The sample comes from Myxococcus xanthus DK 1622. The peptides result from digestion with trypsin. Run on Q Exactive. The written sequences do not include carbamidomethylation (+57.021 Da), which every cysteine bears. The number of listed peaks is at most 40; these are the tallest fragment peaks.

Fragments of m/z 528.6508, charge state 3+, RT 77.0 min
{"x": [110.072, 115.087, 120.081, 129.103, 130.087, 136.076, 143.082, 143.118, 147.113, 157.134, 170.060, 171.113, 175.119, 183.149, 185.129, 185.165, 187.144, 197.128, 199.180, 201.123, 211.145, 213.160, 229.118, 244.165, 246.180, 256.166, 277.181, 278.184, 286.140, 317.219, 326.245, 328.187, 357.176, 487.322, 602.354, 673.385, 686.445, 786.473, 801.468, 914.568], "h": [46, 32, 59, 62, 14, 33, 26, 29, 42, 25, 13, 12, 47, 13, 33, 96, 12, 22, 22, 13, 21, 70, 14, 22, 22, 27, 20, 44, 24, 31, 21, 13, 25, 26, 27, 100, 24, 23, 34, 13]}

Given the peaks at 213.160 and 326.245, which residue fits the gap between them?
For a gap of 113.085, the match is leucine or isoleucine (L/I), with residue mass 113.084.

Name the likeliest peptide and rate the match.
VLLAAAGTTIADGIAVK
Chance of being right: 99%

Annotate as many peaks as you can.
[(115.09, "internal AA-CO"), (129.10, "y_1-H2O"), (130.09, "y_1-NH3"), (143.08, "internal AA"), (143.12, "internal GI-CO"), (147.11, "y_1"), (157.13, "internal LA-CO"), (171.11, "internal GI"), (185.13, "internal LA"), (185.17, "a_2"), (213.16, "b_2"), (244.17, "y_5++"), (246.18, "y_2"), (256.17, "internal LAA"), (286.14, "internal DGI"), (317.22, "y_3"), (326.25, "b_3"), (328.19, "y_7-H2O++"), (357.18, "internal IADG"), (487.32, "y_5"), (602.35, "y_6"), (673.39, "y_7"), (786.47, "y_8")]

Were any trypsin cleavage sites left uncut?
The peptide contains none.

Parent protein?
Threonine dehydratase (ilvA, Q1D012), residues 221 to 237.